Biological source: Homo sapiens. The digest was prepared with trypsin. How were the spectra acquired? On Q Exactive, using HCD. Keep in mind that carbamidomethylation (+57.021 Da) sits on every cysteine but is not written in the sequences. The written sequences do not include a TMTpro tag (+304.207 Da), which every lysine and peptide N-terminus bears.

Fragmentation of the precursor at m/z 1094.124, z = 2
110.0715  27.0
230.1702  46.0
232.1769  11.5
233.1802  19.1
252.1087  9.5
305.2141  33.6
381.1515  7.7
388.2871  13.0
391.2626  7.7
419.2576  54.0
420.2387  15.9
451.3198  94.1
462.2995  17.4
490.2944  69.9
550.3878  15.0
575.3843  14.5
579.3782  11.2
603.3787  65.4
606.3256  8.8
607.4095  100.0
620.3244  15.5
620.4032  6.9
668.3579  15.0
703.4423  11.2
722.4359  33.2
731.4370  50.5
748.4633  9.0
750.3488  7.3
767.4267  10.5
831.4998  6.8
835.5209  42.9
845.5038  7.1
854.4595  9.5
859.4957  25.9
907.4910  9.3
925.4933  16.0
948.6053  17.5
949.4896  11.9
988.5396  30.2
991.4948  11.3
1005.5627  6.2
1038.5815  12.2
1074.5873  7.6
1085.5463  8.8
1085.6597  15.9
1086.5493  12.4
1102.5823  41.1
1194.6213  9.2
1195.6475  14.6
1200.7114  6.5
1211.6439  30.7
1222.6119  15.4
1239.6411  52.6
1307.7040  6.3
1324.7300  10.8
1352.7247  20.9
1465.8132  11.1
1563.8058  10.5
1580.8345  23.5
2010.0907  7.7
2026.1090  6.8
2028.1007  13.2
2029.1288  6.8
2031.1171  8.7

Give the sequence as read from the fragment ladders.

Neutral mass 2186.233 Da (precursor m/z 1094.124, 2+).

y ladder, starting at 19.018 for water plus a proton, read from the C-terminus:
y1 451.3198: +432.3020 = K(+304.21)
y2 550.3878: +99.0680 = V
y3 607.4095: +57.0217 = G
y4 722.4359: +115.0264 = D
y5 835.5209: +113.0850 = L/I
y6 948.6053: +113.0844 = L/I
y7 1085.6597: +137.0544 = H
From the final y ion to the full peptide (MH+): 1101.58 = an unassigned stretch

b-ion ladder, read starting at the N-terminus, from a single proton (1.007):
b1 419.2576: +418.2503 = N with the terminal +304.21
b2 490.2944: +71.0368 = A
b3 603.3787: +113.0843 = L/I
b4 731.4370: +128.0583 = Q
b5 859.4957: +128.0587 = Q
b6 988.5396: +129.0439 = E
b7 1102.5823: +114.0427 = N
b8 1239.6411: +137.0588 = H
b9 1352.7247: +113.0836 = L/I
b10 1465.8132: +113.0885 = L/I
b11 1580.8345: +115.0213 = D
From the last b ion to the whole peptide (MH+ - H2O): 588.40 = maybe K(+304.21) + R; order not shown

The match is the peptide NALQQENHIIDGVK. Its calculated mass is 2186.230 Da. The masses do not tell L from I, so that choice is not read from the ladders.

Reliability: 99%
What each peak is:
mz,ion
110.07,Imm-H
252.11,int. NH
305.21,tag ion
381.15,int. ENH
391.26,a1
419.26,b1
451.32,y1
462.30,a2
490.29,b2
550.39,y2
575.38,a3
603.38,b3
607.41,y3
620.32,b8++
668.36,b9-NH3++
703.44,a4
722.44,y4
731.44,b4
831.50,a5
835.52,y5
859.50,b5
948.61,y6
988.54,b6
1074.59,a7
1085.55,b7-NH3
1085.66,y7
1102.58,b7
1211.64,a8
1222.61,b8-NH3
1239.64,b8
1324.73,a9
1352.72,b9
1465.81,b10
1563.81,b11-NH3
1580.83,b11